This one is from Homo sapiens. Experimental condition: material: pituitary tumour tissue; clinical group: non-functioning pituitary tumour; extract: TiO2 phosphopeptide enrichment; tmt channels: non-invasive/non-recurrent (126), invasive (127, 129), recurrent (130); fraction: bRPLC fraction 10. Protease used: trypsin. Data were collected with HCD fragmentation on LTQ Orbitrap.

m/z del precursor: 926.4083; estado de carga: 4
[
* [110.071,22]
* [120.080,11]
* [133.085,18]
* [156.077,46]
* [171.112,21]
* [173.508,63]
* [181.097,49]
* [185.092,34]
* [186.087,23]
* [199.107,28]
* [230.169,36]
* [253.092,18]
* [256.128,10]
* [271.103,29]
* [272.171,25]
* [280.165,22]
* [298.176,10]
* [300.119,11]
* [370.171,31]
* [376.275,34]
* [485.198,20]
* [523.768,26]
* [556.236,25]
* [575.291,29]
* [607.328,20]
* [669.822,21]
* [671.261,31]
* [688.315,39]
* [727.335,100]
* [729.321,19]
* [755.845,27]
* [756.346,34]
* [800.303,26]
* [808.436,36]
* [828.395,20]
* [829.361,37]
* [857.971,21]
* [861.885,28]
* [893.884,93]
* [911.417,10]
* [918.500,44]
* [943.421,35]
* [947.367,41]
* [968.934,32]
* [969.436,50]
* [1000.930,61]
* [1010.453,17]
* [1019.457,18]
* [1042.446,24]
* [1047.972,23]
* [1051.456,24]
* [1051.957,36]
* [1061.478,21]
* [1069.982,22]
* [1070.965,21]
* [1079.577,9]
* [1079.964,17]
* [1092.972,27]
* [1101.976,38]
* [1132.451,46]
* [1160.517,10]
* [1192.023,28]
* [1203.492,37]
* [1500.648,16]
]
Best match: (tmt)-TEDSIRDYEDGM(ox)EVDTTPTVAGQFEDADVDH, probability 0.99
PTMs: a TMT 6/10/11-plex tag on the N-terminus and oxidation on M12; Chemical formula: C151[13C]4H233N38[15N]O64S; Error: +1.1 ppm; Cleavages seen: 21 of 30; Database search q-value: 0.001; Residues the ladder does not order: T1-D3, S4-D7, Y8-E9, P18-V20, G22-Q23
Assignments: 110.071 -> Imm-H, 120.080 -> Imm-F, 156.077 -> y1, 171.112 -> int(VA), 181.097 -> int(TP-18), 186.087 -> int(GQ), 199.107 -> int(TP), 230.169 -> whole tag, 253.092 -> y2-18, 271.103 -> y2, 280.165 -> int(PTV-18), 298.176 -> int(PTV), 370.171 -> y3, 485.198 -> y4, 523.768 -> b7^2, 556.236 -> y5, 575.291 -> b3, 669.822 -> b9^2, 671.261 -> y6, 727.335 -> b10^2, 755.845 -> b11^2, 756.346 -> b11^2 isotope, 800.303 -> y7, 829.361 -> b12^2, 893.884 -> b13^2, 943.421 -> b14^2, 947.367 -> y8, 1000.930 -> b15^2, 1042.446 -> b16-18^2, 1051.456 -> b16^2, 1051.957 -> b16^2 isotope, 1092.972 -> b17-18^2, 1101.976 -> b17^2, 1132.451 -> y10, 1192.023 -> b19-18^2, 1203.492 -> y11, 1500.648 -> y14